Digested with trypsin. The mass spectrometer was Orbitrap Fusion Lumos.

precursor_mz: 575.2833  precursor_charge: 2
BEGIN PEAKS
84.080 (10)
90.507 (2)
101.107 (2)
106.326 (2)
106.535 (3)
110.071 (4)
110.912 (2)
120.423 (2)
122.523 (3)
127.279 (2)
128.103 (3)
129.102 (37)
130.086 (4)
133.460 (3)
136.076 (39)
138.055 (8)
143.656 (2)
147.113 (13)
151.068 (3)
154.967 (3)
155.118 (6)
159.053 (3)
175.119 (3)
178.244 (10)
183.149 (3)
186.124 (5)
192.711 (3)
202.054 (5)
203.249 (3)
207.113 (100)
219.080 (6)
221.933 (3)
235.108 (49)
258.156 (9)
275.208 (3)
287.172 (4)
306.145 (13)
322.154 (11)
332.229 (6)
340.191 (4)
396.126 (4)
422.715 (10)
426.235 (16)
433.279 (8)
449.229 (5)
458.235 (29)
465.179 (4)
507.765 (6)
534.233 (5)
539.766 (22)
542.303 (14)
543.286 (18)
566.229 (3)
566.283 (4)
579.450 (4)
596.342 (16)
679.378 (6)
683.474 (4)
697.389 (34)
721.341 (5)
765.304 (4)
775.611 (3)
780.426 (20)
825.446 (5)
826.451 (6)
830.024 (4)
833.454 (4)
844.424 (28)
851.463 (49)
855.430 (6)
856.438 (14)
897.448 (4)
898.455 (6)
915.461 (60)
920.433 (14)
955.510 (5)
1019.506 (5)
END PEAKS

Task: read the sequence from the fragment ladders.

Precursor neutral mass is 1148.552 Da (m/z 575.2833, charge state 2+).

From the C-terminus, the y series, with water plus one proton (19.018) as its origin:
y1 147.113: +128.095 = K
y2 275.208: +128.095 = K
y3 332.229: +57.021 = G
y4 433.279: +101.050 = T
y5 596.342: +163.063 = Y
y6 697.389: +101.047 = T
y7 844.424: +147.035 = M(+15.99)
y8 915.461: +71.037 = A
Taking the last y ion from MH+ leaves 234.10 = perhaps A + Y, or F + S, or H + P (order unknown)

The b series goes from the N-terminus, and its starting value is a proton (1.007):
b2 235.108: +234.101 = perhaps A + Y, or F + S, or H + P (order unknown)
b3 306.145: +71.037 = A

These singly charged ions give only part of the sequence: (234.101 Da)AM(+15.99)TYTGKK.

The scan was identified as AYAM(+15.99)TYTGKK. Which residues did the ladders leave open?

234.101: AY, 234.100 by calculation
Peptide mass: 1148.554 Da (calculated).

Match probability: 0.99
Ion assignments: a2 (207.113) | y8 (915.461) | y8-CH4SO (851.463) | b2 (235.108) | imm(Y) (136.076) | y1-H2O (129.102) | y6 (697.389) | y8²⁺ (458.235) | y7 (844.424) | y9²⁺ (539.766) | y7-CH4SO (780.426) | parent-CH4SO²⁺ (543.286) | y8-CH4SO²⁺ (426.235) | y5 (596.342) | y1 (147.113) | b3 (306.145) | y7²⁺ (422.715) | imm(K-NH3) (84.080) | y4 (433.279) | y9-CH4SO²⁺ (507.765) | y3 (332.229) | y6-H2O (679.378) | internal AM(+15.99) (219.080) | y8-H2O²⁺ (449.229) | internal GK (186.124) | parent-H2O²⁺ (566.283) | y1-NH3 (130.086) | y8-H2O (897.448) | internal TGK (287.172) | y6-H2O²⁺ (340.191) | y2 (275.208) | imm(K) (101.107)